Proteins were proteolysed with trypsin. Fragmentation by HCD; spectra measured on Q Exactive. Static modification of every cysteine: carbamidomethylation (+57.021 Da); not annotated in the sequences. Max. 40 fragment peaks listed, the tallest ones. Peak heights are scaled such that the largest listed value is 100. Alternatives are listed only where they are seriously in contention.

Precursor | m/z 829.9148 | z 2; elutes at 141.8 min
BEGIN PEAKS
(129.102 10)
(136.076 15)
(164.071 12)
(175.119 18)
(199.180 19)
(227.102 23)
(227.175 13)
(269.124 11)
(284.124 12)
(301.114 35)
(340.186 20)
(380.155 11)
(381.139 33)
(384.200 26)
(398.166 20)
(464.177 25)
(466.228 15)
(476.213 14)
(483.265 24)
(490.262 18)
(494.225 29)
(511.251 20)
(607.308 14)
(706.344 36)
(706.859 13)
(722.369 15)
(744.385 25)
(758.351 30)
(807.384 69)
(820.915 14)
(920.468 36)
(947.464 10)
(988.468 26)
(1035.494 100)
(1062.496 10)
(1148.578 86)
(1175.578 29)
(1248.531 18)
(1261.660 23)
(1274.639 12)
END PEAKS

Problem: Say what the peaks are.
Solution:
129.102	y1-H2O
199.180	internal LL-CO
227.102	internal PE
227.175	internal LL
269.124	b3
284.124	internal GPE
340.186	internal PEL
380.155	b4-H2O
381.139	b4-NH3
398.166	b4
490.262	y4
494.225	b5-NH3
511.251	b5
607.308	b6-NH3
744.385	y13 2+
807.384	y7
820.915	prec-H2O 2+
920.468	y8
1035.494	y9
1148.578	y10
1261.660	y11

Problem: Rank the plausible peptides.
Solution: NGPELLDITTDNTQK
ID confidence: 0.99

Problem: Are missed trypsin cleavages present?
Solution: There are none.

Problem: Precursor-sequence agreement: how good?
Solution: By calculation the m/z is 829.9152, which means an error of -0.5 ppm.

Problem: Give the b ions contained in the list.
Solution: b3, b4 and b5.

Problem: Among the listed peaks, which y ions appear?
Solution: y4, y7, y8, y9, y10, y11 and y13.